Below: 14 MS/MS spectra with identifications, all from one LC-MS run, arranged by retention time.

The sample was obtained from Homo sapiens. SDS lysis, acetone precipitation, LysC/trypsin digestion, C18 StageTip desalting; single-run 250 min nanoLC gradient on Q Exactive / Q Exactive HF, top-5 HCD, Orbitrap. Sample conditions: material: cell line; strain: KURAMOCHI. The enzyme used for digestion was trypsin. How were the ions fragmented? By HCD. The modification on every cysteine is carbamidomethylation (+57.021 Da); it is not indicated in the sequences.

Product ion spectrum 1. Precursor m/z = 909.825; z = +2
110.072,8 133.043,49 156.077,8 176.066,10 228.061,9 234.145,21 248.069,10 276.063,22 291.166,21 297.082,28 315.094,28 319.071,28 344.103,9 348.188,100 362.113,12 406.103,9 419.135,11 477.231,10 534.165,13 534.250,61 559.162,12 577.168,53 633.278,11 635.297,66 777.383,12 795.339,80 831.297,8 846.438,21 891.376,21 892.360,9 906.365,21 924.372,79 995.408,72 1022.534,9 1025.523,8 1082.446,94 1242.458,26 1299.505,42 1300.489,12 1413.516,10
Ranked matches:
  (carb)-DCSNGCSAECTGEGGSK, 99%
Species: Homo sapiens; Precursor neutral mass: 1817.635 Da
What each peak is:
110.072,8 [?] 133.043,49 [immonium C(cam)] 156.077,8 [?] 176.066,10 [?] 228.061,9 [?] 234.145,21 [y2] 248.069,10 [int(CS)] 276.063,22 [?] 291.166,21 [y3] 297.082,28 [?] 315.094,28 [?] 319.071,28 [b2] 344.103,9 [int(CSN-H2O)] 348.188,100 [y4] 362.113,12 [int(CSN)] 406.103,9 [b3] 419.135,11 [int(CSNG)] 477.231,10 [y5] 534.165,13 [?] 534.250,61 [y6] 559.162,12 [b5-H2O] 577.168,53 [b5] 633.278,11 [?] 635.297,66 [y7] 777.383,12 [?] 795.339,80 [y8] 831.297,8 [?] 846.438,21 [?] 891.376,21 [?] 892.360,9 [?] 906.365,21 [y9-H2O] 924.372,79 [y9] 995.408,72 [y10] 1022.534,9 [?] 1025.523,8 [?] 1082.446,94 [y11] 1242.458,26 [y12] 1299.505,42 [y13] 1300.489,12 [?] 1413.516,10 [?]

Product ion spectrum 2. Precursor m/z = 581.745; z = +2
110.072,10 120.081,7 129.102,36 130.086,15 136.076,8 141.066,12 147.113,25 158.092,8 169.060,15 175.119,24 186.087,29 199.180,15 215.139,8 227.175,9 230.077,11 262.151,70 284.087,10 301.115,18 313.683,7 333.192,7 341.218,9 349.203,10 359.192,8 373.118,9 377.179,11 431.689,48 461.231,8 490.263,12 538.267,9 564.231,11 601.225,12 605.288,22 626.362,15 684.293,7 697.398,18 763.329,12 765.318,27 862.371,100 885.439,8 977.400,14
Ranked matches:
  ANDPCDLDSR, 99%
Species: Homo sapiens; Precursor neutral mass: 1161.475 Da
What each peak is:
110.072,10 [?] 120.081,7 [?] 129.102,36 [?] 130.086,15 [?] 136.076,8 [?] 141.066,12 [?] 147.113,25 [?] 158.092,8 [a2] 169.060,15 [b2-NH3] 175.119,24 [y1] 186.087,29 [b2] 199.180,15 [?] 215.139,8 [?] 227.175,9 [?] 230.077,11 [int(ND)] 262.151,70 [y2] 284.087,10 [b3-NH3] 301.115,18 [b3] 313.683,7 [?] 333.192,7 [?] 341.218,9 [?] 349.203,10 [?] 359.192,8 [?] 373.118,9 [int(DPC)] 377.179,11 [y3] 431.689,48 [y7++] 461.231,8 [?] 490.263,12 [y4] 538.267,9 [?] 564.231,11 [?] 601.225,12 [int(PCDLD)] 605.288,22 [y5] 626.362,15 [?] 684.293,7 [?] 697.398,18 [?] 763.329,12 [?] 765.318,27 [y6] 862.371,100 [y7] 885.439,8 [?] 977.400,14 [y8]

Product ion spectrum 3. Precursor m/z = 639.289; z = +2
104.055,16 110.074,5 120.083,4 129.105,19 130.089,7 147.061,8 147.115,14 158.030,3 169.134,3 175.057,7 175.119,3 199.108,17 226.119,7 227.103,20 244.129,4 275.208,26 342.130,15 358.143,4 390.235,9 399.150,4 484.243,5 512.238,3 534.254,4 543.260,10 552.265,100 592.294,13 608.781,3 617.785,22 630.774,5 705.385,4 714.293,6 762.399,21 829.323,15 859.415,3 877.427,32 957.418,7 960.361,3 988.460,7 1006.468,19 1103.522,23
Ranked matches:
  (carb)-MPEDGLSDDKK, 99%
Species: Homo sapiens; Precursor neutral mass: 1276.563 Da
What each peak is:
104.055,16 [?] 110.074,5 [?] 120.083,4 [?] 129.105,19 [?] 130.089,7 [y1-NH3] 147.061,8 [a1] 147.115,14 [y1] 158.030,3 [?] 169.134,3 [?] 175.057,7 [b1] 175.119,3 [?] 199.108,17 [int(PE-CO)] 226.119,7 [?] 227.103,20 [int(PE)] 244.129,4 [int(DK)] 275.208,26 [y2] 342.130,15 [int(PED)] 358.143,4 [?] 390.235,9 [y3] 399.150,4 [int(PEDG)] 484.243,5 [?] 512.238,3 [int(PEDGL)] 534.254,4 [?] 543.260,10 [y10-H2O++] 552.265,100 [y10++] 592.294,13 [y5] 608.781,3 [?] 617.785,22 [?] 630.774,5 [precursor-NH3++] 705.385,4 [y6] 714.293,6 [?] 762.399,21 [y7] 829.323,15 [?] 859.415,3 [y8-H2O] 877.427,32 [y8] 957.418,7 [?] 960.361,3 [?] 988.460,7 [y9-H2O] 1006.468,19 [y9] 1103.522,23 [y10]

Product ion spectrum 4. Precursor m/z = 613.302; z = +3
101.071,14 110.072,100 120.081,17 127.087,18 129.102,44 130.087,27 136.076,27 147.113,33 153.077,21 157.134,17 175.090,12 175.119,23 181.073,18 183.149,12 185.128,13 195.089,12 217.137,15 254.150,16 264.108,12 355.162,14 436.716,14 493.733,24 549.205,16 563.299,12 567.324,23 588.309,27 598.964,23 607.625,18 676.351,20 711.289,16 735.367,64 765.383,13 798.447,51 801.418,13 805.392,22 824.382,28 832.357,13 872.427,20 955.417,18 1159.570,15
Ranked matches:
  (carb)-HGAGAEISTVHPEQYAK, 90%
Species: Homo sapiens; Precursor neutral mass: 1836.884 Da
What each peak is:
101.071,14 [immonium Q] 110.072,100 [immonium H] 120.081,17 [?] 127.087,18 [?] 129.102,44 [y1-H2O] 130.087,27 [y1-NH3] 136.076,27 [immonium Y] 147.113,33 [y1] 153.077,21 [a1] 157.134,17 [?] 175.090,12 [?] 175.119,23 [?] 181.073,18 [b1] 183.149,12 [?] 185.128,13 [?] 195.089,12 [?] 217.137,15 [?] 254.150,16 [?] 264.108,12 [?] 355.162,14 [int(PEQ)] 436.716,14 [y7++] 493.733,24 [?] 549.205,16 [?] 563.299,12 [?] 567.324,23 [?] 588.309,27 [?] 598.964,23 [?] 607.625,18 [precursor-NH3+++] 676.351,20 [?] 711.289,16 [?] 735.367,64 [y6] 765.383,13 [y14++] 798.447,51 [?] 801.418,13 [?] 805.392,22 [?] 824.382,28 [?] 832.357,13 [?] 872.427,20 [y7] 955.417,18 [?] 1159.570,15 [y10]

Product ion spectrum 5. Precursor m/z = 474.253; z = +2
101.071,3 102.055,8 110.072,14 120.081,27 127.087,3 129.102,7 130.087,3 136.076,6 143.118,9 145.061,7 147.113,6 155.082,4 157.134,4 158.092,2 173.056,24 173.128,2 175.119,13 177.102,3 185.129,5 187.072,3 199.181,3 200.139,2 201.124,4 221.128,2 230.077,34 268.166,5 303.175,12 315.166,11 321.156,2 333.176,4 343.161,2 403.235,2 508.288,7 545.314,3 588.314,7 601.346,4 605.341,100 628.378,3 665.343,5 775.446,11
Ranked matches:
  (carb)-EGIPGLYR, 99%
Species: Homo sapiens; Precursor neutral mass: 946.491 Da
What each peak is:
101.071,3 [?] 102.055,8 [immonium E] 110.072,14 [?] 120.081,27 [?] 127.087,3 [int(PG-CO)] 129.102,7 [?] 130.087,3 [?] 136.076,6 [immonium Y] 143.118,9 [?] 145.061,7 [a1] 147.113,6 [?] 155.082,4 [int(PG)] 157.134,4 [?] 158.092,2 [y1-NH3] 173.056,24 [b1] 173.128,2 [?] 175.119,13 [y1] 177.102,3 [?] 185.129,5 [?] 187.072,3 [?] 199.181,3 [?] 200.139,2 [?] 201.124,4 [?] 221.128,2 [?] 230.077,34 [b2] 268.166,5 [int(GIP)] 303.175,12 [y5++] 315.166,11 [a3] 321.156,2 [y2-NH3] 333.176,4 [?] 343.161,2 [b3] 403.235,2 [?] 508.288,7 [y4] 545.314,3 [?] 588.314,7 [y5-NH3] 601.346,4 [?] 605.341,100 [y5] 628.378,3 [?] 665.343,5 [?] 775.446,11 [y7]

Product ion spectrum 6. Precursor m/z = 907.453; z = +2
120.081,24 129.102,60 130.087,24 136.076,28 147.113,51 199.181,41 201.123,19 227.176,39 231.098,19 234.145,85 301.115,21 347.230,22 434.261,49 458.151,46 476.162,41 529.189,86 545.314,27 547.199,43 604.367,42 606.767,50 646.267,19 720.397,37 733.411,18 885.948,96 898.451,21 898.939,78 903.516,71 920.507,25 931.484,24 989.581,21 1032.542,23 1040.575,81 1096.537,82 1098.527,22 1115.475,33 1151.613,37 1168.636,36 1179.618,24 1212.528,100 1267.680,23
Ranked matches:
  (carb)-SEDTAVQHGLEGLSISK, 99%
Species: Homo sapiens; Precursor neutral mass: 1812.891 Da
What each peak is:
120.081,24 [?] 129.102,60 [y1-H2O] 130.087,24 [y1-NH3] 136.076,28 [?] 147.113,51 [y1] 199.181,41 [?] 201.123,19 [int(LS)] 227.176,39 [?] 231.098,19 [?] 234.145,85 [y2] 301.115,21 [?] 347.230,22 [y3] 434.261,49 [y4] 458.151,46 [b4-H2O] 476.162,41 [b4] 529.189,86 [b5-H2O] 545.314,27 [?] 547.199,43 [b5] 604.367,42 [y6] 606.767,50 [?] 646.267,19 [b6] 720.397,37 [y14++] 733.411,18 [y7] 885.948,96 [?] 898.451,21 [precursor-H2O++] 898.939,78 [precursor-NH3++] 903.516,71 [y9] 920.507,25 [?] 931.484,24 [?] 989.581,21 [?] 1032.542,23 [?] 1040.575,81 [y10] 1096.537,82 [?] 1098.527,22 [?] 1115.475,33 [?] 1151.613,37 [y11-NH3] 1168.636,36 [y11] 1179.618,24 [?] 1212.528,100 [?] 1267.680,23 [?]

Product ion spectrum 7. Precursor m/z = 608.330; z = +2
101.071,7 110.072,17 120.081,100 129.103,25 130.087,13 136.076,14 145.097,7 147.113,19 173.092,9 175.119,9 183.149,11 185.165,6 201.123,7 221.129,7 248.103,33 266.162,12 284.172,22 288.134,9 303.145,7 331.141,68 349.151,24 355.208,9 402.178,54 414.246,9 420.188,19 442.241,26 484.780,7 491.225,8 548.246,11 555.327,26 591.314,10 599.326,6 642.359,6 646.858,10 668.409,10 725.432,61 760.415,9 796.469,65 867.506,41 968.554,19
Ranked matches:
  (carb)-GFTAAGILSAHK, 99%
Species: Homo sapiens; Precursor neutral mass: 1214.645 Da
What each peak is:
101.071,7 [?] 110.072,17 [immonium H] 120.081,100 [immonium F] 129.103,25 [y1-H2O] 130.087,13 [y1-NH3] 136.076,14 [?] 145.097,7 [int(TA-CO)] 147.113,19 [y1] 173.092,9 [int(TA)] 175.119,9 [?] 183.149,11 [?] 185.165,6 [?] 201.123,7 [int(LS)] 221.129,7 [?] 248.103,33 [b2] 266.162,12 [y2-H2O] 284.172,22 [y2] 288.134,9 [?] 303.145,7 [?] 331.141,68 [b3-H2O] 349.151,24 [b3] 355.208,9 [y3] 402.178,54 [b4-H2O] 414.246,9 [?] 420.188,19 [b4] 442.241,26 [y4] 484.780,7 [y10++] 491.225,8 [b5] 548.246,11 [b6] 555.327,26 [y5] 591.314,10 [?] 599.326,6 [precursor-H2O++] 642.359,6 [?] 646.858,10 [?] 668.409,10 [y6] 725.432,61 [y7] 760.415,9 [?] 796.469,65 [y8] 867.506,41 [y9] 968.554,19 [y10]

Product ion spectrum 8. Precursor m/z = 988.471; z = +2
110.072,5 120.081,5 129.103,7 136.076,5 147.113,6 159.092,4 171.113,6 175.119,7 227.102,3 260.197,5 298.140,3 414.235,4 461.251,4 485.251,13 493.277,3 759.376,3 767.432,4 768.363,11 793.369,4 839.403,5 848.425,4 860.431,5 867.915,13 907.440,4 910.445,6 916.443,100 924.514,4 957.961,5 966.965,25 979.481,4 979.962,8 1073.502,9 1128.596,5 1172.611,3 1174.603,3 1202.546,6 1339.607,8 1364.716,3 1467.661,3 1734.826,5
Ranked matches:
  (carb)-TPPGLQHEYAAPADYFR, 99%
Species: Homo sapiens; Precursor neutral mass: 1974.927 Da
What each peak is:
110.072,5 [immonium H] 120.081,5 [immonium F] 129.103,7 [?] 136.076,5 [immonium Y] 147.113,6 [?] 159.092,4 [?] 171.113,6 [int(GL)] 175.119,7 [y1] 227.102,3 [?] 260.197,5 [?] 298.140,3 [?] 414.235,4 [?] 461.251,4 [?] 485.251,13 [y3] 493.277,3 [int(PPGLQ)] 759.376,3 [?] 767.432,4 [?] 768.363,11 [y6] 793.369,4 [?] 839.403,5 [y7] 848.425,4 [?] 860.431,5 [?] 867.915,13 [y15++] 907.440,4 [y16-H2O++] 910.445,6 [y8] 916.443,100 [y16++] 924.514,4 [?] 957.961,5 [?] 966.965,25 [?] 979.481,4 [?] 979.962,8 [precursor-NH3++] 1073.502,9 [y9] 1128.596,5 [?] 1172.611,3 [?] 1174.603,3 [?] 1202.546,6 [y10] 1339.607,8 [y11] 1364.716,3 [?] 1467.661,3 [y12] 1734.826,5 [y15]

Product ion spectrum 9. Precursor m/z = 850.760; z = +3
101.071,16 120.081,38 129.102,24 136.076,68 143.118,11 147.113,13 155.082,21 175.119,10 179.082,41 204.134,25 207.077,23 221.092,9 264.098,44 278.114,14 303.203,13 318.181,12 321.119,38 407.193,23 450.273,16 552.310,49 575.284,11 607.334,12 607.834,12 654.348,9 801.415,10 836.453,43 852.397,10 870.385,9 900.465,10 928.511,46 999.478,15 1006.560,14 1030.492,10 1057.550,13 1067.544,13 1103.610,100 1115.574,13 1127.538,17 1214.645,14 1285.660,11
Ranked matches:
  (carb)-YGGPPPDSVYSGVQPGIGTEVFVGK, 90%
Species: Homo sapiens; Precursor neutral mass: 2549.258 Da
What each peak is:
101.071,16 [immonium Q] 120.081,38 [immonium F] 129.102,24 [y1-H2O] 136.076,68 [immonium Y] 143.118,11 [?] 147.113,13 [y1] 155.082,21 [int(GP)] 175.119,10 [?] 179.082,41 [a1] 204.134,25 [y2] 207.077,23 [b1] 221.092,9 [?] 264.098,44 [b2] 278.114,14 [?] 303.203,13 [y3] 318.181,12 [?] 321.119,38 [b3] 407.193,23 [int(PPPD)] 450.273,16 [y4] 552.310,49 [y11++] 575.284,11 [?] 607.334,12 [y12-H2O++] 607.834,12 [y12-H2O++ isotope] 654.348,9 [?] 801.415,10 [?] 836.453,43 [y8] 852.397,10 [?] 870.385,9 [?] 900.465,10 [?] 928.511,46 [?] 999.478,15 [?] 1006.560,14 [y10] 1030.492,10 [?] 1057.550,13 [?] 1067.544,13 [?] 1103.610,100 [y11] 1115.574,13 [y22++] 1127.538,17 [?] 1214.645,14 [y12-NH3] 1285.660,11 [?]

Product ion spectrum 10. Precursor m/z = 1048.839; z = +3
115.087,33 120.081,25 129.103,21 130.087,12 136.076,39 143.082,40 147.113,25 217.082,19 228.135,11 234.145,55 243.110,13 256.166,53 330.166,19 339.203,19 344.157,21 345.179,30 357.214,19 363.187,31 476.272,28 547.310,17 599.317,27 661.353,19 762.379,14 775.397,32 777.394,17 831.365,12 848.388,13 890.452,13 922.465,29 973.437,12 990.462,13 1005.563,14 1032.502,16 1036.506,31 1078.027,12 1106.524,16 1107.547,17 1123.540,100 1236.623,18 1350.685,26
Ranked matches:
  (carb)-VITNQYNNPAGLYSSENISNFNNALESK, 99%
Species: Homo sapiens; Precursor neutral mass: 3143.495 Da
What each peak is:
115.087,33 [a1] 120.081,25 [immonium F] 129.103,21 [y1-H2O] 130.087,12 [y1-NH3] 136.076,39 [immonium Y] 143.082,40 [b1] 147.113,25 [y1] 217.082,19 [int(SE)] 228.135,11 [int(NI)] 234.145,55 [y2] 243.110,13 [int(NQ)] 256.166,53 [b2] 330.166,19 [int(LES)] 339.203,19 [b3-H2O] 344.157,21 [int(TNQ)] 345.179,30 [y3-H2O] 357.214,19 [b3] 363.187,31 [y3] 476.272,28 [y4] 547.310,17 [y5] 599.317,27 [b5] 661.353,19 [y6] 762.379,14 [b6] 775.397,32 [y7] 777.394,17 [?] 831.365,12 [?] 848.388,13 [?] 890.452,13 [?] 922.465,29 [y8] 973.437,12 [b8-NH3] 990.462,13 [b8] 1005.563,14 [?] 1032.502,16 [?] 1036.506,31 [y9] 1078.027,12 [y20++] 1106.524,16 [?] 1107.547,17 [?] 1123.540,100 [y10] 1236.623,18 [y11] 1350.685,26 [?]

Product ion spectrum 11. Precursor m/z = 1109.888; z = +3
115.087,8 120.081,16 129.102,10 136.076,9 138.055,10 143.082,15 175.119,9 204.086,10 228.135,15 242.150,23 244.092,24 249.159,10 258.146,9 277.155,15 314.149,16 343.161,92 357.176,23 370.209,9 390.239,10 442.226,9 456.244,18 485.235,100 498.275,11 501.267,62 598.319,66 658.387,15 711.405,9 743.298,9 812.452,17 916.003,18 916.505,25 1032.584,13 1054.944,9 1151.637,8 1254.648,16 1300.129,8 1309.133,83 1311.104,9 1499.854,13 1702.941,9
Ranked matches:
  (carb)-VVQDLIPWDAGTDSGVTYESPNKPTIPQEK, 90%
Species: Homo sapiens; Precursor neutral mass: 3326.642 Da
What each peak is:
115.087,8 [a1] 120.081,16 [?] 129.102,10 [y1-H2O] 136.076,9 [immonium Y] 138.055,10 [?] 143.082,15 [b1] 175.119,9 [?] 204.086,10 [?] 228.135,15 [int(VQ)] 242.150,23 [b2] 244.092,24 [int(QD)] 249.159,10 [?] 258.146,9 [y2-H2O] 277.155,15 [?] 314.149,16 [?] 343.161,92 [int(VQD)] 357.176,23 [int(QDL)] 370.209,9 [b3] 390.239,10 [?] 442.226,9 [?] 456.244,18 [int(VQDL)] 485.235,100 [b4] 498.275,11 [?] 501.267,62 [y4] 598.319,66 [b5] 658.387,15 [?] 711.405,9 [b6] 743.298,9 [?] 812.452,17 [y7] 916.003,18 [?] 916.505,25 [?] 1032.584,13 [?] 1054.944,9 [?] 1151.637,8 [y10] 1254.648,16 [?] 1300.129,8 [y24-H2O++] 1309.133,83 [y24++] 1311.104,9 [?] 1499.854,13 [?] 1702.941,9 [?]

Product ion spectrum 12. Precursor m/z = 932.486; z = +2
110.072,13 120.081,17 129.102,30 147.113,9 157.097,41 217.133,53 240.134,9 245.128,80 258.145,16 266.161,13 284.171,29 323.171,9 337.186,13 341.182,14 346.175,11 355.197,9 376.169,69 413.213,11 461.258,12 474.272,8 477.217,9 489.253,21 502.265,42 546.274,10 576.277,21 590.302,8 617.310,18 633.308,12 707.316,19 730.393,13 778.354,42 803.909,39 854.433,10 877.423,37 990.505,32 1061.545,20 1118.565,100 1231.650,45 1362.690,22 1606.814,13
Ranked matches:
  (carb)-LTPFMLGALVAMYEHK, 99%
Species: Homo sapiens; Precursor neutral mass: 1862.957 Da
What each peak is:
110.072,13 [immonium H] 120.081,17 [immonium F] 129.102,30 [a1] 147.113,9 [y1] 157.097,41 [b1] 217.133,53 [int(PF-CO)] 240.134,9 [b2-H2O] 245.128,80 [int(PF)] 258.145,16 [b2] 266.161,13 [y2-H2O] 284.171,29 [y2] 323.171,9 [?] 337.186,13 [b3-H2O] 341.182,14 [?] 346.175,11 [int(TPF)] 355.197,9 [b3] 376.169,69 [int(PFM)] 413.213,11 [y3] 461.258,12 [?] 474.272,8 [a4] 477.217,9 [int(TPFM)] 489.253,21 [int(PFML)] 502.265,42 [b4] 546.274,10 [int(PFMLG)] 576.277,21 [y4] 590.302,8 [?] 617.310,18 [int(PFMLGA)] 633.308,12 [b5] 707.316,19 [y5] 730.393,13 [?] 778.354,42 [y6] 803.909,39 [y14++] 854.433,10 [y15++] 877.423,37 [y7] 990.505,32 [y8] 1061.545,20 [y9] 1118.565,100 [y10] 1231.650,45 [y11] 1362.690,22 [y12] 1606.814,13 [y14]

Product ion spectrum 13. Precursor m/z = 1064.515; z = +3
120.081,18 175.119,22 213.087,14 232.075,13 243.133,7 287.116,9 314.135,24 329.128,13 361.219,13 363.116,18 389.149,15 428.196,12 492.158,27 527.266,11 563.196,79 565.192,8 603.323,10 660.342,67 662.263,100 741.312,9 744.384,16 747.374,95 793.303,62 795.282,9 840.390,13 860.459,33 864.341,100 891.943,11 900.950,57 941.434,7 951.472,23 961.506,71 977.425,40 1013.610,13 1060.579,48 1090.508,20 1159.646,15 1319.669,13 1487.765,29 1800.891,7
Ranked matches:
  (carb)-MGMEAVMALLEATPDTPACVVTLSGNQSVR, 99%
Species: Homo sapiens; Precursor neutral mass: 3190.523 Da
What each peak is:
120.081,18 [?] 175.119,22 [y1] 213.087,14 [int(PD)] 232.075,13 [b2] 243.133,7 [int(LE)] 287.116,9 [?] 314.135,24 [int(TPD)] 329.128,13 [int(PAC)] 361.219,13 [y3] 363.116,18 [b3] 389.149,15 [int(GMEA)] 428.196,12 [int(PACV)] 492.158,27 [b4] 527.266,11 [int(PACVV)] 563.196,79 [b5] 565.192,8 [?] 603.323,10 [y5] 660.342,67 [y6] 662.263,100 [b6] 741.312,9 [?] 744.384,16 [y14++] 747.374,95 [y7] 793.303,62 [b7] 795.282,9 [?] 840.390,13 [?] 860.459,33 [y8] 864.341,100 [b8] 891.943,11 [y17-H2O++] 900.950,57 [y17++] 941.434,7 [?] 951.472,23 [y18++] 961.506,71 [y9] 977.425,40 [b9] 1013.610,13 [?] 1060.579,48 [y10] 1090.508,20 [b10] 1159.646,15 [y11] 1319.669,13 [y12] 1487.765,29 [y14] 1800.891,7 [y17]

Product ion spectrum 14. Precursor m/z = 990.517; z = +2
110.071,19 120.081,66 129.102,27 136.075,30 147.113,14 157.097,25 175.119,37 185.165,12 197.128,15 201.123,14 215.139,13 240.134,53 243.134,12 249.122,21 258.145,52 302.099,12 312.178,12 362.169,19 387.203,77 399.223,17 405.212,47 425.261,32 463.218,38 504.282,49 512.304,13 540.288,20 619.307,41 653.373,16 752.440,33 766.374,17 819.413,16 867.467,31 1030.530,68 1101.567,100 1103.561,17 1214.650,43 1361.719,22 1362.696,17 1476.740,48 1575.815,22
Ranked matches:
  (carb)-ITFVDFLAYDVLDLHR, 99%
Species: Homo sapiens; Precursor neutral mass: 1979.019 Da
What each peak is:
110.071,19 [immonium H] 120.081,66 [immonium F] 129.102,27 [a1] 136.075,30 [immonium Y] 147.113,14 [?] 157.097,25 [b1] 175.119,37 [y1] 185.165,12 [?] 197.128,15 [?] 201.123,14 [?] 215.139,13 [?] 240.134,53 [b2-H2O] 243.134,12 [?] 249.122,21 [int(TF)] 258.145,52 [b2] 302.099,12 [?] 312.178,12 [y2] 362.169,19 [int(FVD)] 387.203,77 [b3-H2O] 399.223,17 [?] 405.212,47 [b3] 425.261,32 [y3] 463.218,38 [int(TFVD)] 504.282,49 [b4] 512.304,13 [?] 540.288,20 [y4] 619.307,41 [b5] 653.373,16 [y5] 752.440,33 [y6] 766.374,17 [b6] 819.413,16 [?] 867.467,31 [y7] 1030.530,68 [y8] 1101.567,100 [y9] 1103.561,17 [?] 1214.650,43 [y10] 1361.719,22 [y11] 1362.696,17 [?] 1476.740,48 [y12] 1575.815,22 [y13]